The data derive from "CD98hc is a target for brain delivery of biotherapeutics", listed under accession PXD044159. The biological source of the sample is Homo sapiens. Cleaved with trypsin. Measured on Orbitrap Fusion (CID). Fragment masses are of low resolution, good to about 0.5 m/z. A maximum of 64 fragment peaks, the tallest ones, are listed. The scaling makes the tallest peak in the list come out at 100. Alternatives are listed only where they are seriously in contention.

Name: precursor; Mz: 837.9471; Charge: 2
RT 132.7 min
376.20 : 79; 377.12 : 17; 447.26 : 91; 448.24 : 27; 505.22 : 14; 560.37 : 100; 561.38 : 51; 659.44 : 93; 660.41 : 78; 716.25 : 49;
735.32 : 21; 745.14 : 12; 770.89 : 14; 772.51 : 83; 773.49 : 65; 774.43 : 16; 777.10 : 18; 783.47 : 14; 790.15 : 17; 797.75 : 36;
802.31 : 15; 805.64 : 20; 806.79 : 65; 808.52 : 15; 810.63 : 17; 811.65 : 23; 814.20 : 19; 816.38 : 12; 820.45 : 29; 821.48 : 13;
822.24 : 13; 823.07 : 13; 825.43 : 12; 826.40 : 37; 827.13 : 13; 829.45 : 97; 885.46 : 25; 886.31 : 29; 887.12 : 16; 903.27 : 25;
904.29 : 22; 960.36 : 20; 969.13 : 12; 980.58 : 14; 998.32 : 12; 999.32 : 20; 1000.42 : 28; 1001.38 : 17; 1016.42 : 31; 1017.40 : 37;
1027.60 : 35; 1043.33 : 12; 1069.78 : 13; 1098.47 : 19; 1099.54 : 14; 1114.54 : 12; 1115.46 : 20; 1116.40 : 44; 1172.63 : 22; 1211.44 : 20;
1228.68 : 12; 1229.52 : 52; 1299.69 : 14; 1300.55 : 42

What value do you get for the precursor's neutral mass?
Mass (neutral) 1673.880 Da, computed as (m/z − 1.00728) × 2.

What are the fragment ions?
376.20 y1+, 447.26 y2+, 560.37 y3+, 659.44 y4+, 772.51 y5+, 885.46 y6+, 1114.54 y8+, 745.14 y12++, 790.15 b7+, 903.27 b8+, 1016.42 b9+, 1115.46 b10+, 1228.68 b11+, 1299.69 b12+, 886.31 b8-NH3+, 998.32 b9-H2O+, 999.32 b9-NH3+, 1098.47 b10-NH3+, 1211.44 b11-NH3+, 377.12 y1+ isotope, 448.24 y2+ isotope, 887.12 b8-NH3+ isotope, 1099.54 b10-NH3+ isotope

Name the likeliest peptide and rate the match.
WDDSGNDIIVLAK[TMT6plex] (almost certain)

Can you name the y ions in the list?
y1, y2, y3, y4, y5, y6, y8 and y12.

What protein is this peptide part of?
Catenin alpha-1 (CTNNA1, P35221), residues 705 to 717 (not unique: other genes encoding it, 1).